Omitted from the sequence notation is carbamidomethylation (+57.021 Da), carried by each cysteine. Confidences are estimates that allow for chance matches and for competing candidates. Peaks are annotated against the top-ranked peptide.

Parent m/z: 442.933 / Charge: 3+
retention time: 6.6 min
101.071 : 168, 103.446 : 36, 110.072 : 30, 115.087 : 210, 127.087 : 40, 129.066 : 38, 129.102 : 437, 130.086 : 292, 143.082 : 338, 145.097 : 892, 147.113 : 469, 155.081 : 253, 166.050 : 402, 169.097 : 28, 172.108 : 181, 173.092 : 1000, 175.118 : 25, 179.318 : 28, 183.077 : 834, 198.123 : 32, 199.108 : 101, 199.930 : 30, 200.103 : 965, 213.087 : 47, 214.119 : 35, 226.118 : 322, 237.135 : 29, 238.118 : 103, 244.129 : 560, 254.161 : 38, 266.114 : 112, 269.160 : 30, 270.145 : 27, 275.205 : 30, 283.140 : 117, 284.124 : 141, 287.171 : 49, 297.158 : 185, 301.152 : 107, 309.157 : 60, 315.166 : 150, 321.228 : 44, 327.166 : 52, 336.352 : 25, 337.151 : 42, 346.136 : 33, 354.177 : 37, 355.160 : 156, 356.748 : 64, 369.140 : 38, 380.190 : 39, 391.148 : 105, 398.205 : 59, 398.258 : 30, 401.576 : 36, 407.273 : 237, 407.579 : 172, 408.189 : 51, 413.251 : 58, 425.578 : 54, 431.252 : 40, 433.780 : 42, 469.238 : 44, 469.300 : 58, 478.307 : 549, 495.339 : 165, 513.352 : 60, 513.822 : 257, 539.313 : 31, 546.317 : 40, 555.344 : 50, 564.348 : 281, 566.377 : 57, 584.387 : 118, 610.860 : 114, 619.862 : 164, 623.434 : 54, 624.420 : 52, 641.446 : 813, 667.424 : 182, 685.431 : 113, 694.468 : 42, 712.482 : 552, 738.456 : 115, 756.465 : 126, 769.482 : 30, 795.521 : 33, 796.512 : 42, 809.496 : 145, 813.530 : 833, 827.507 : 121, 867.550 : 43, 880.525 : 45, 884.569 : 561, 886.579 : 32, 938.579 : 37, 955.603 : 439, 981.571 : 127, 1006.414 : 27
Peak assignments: 101.071 -> immonium Q, 115.087 -> int. AA-CO, 129.102 -> y1-H2O+, 130.086 -> y1-NH3+, 143.082 -> int. AA, 145.097 -> int. TA-CO, 147.113 -> y1+, 155.081 -> int. TA-H2O, 169.097 -> int. AP, 172.108 -> a2+, 173.092 -> int. TA, 183.077 -> b2-NH3+, 200.103 -> b2+, 214.119 -> int. AAA, 226.118 -> int. TAA-H2O, 244.129 -> int. TAA, 254.161 -> int. PR, 270.145 -> int. TAP, 275.205 -> y2+, 283.140 -> b3-H2O+, 284.124 -> b3-NH3+, 301.152 -> b3+, 315.166 -> int. TAAA, 321.228 -> y5++, 354.177 -> b4-H2O+, 355.160 -> b4-NH3+, 356.748 -> y6++, 407.273 -> y7++, 433.780 -> y8-H2O++, 469.300 -> y9-H2O++, 478.307 -> y9++, 495.339 -> int. PRIK, 513.822 -> y10++, 555.344 -> y11-H2O++, 564.348 -> y11++, 619.862 -> y12-NH3++, 624.420 -> y5-NH3+, 641.446 -> y5+, 712.482 -> y6+, 795.521 -> y7-H2O+, 796.512 -> y7-NH3+, 813.530 -> y7+, 884.569 -> y8+, 938.579 -> y9-NH3+, 955.603 -> y9+
Interpretation: AQTAAATAPRIKK (almost certain, 99%)
PTMs: none
Bond coverage: 9 of 12
Protein: Succinate dehydrogenase [ubiquinone] iron-sulfur subunit, mitochondrial (SDHB, P21912)
Location: 29-41
Species: Homo sapiens
Order taken from the database: A1-Q2, P9-I11

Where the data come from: The sample comes from Homo sapiens. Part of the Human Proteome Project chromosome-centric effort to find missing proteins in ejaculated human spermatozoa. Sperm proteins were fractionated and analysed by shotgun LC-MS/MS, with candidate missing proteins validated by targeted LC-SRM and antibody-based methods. The sample: material: ejaculated spermatozoa. The spectra were recorded with HCD fragmentation.